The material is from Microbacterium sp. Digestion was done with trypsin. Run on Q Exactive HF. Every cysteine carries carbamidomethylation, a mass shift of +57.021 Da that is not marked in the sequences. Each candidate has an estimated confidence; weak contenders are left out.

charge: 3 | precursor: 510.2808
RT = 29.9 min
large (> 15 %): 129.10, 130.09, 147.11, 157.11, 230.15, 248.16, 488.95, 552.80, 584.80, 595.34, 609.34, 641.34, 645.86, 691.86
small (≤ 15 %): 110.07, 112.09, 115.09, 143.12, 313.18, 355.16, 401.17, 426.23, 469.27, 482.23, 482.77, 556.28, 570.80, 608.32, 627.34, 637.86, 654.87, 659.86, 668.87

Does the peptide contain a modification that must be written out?
Yes (oxidation on M10).

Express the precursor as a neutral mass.
The m/z less the proton mass (1.00728), all multiplied by 3, is 1527.821 Da.

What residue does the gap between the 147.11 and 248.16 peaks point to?
Between the peaks lies a gap of 101.05, matching threonine (T), for which the residue mass is 101.05.

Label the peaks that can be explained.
{"imm R-NH3": 112.09, "y1-H2O": 129.10, "y1-NH3": 130.09, "y1": 147.11, "y2-H2O": 230.15, "y2": 248.16, "b6²⁺": 313.18, "b8²⁺": 426.23, "b9²⁺": 482.77, "prec-CH4SO³⁺": 488.95, "b10²⁺": 556.28, "b11²⁺": 584.80, "b6-NH3": 608.32, "b12²⁺": 641.34, "b13²⁺": 691.86}

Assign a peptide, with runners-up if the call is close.
RPASGRPELM(+15.99)GITK (prob. 0.99)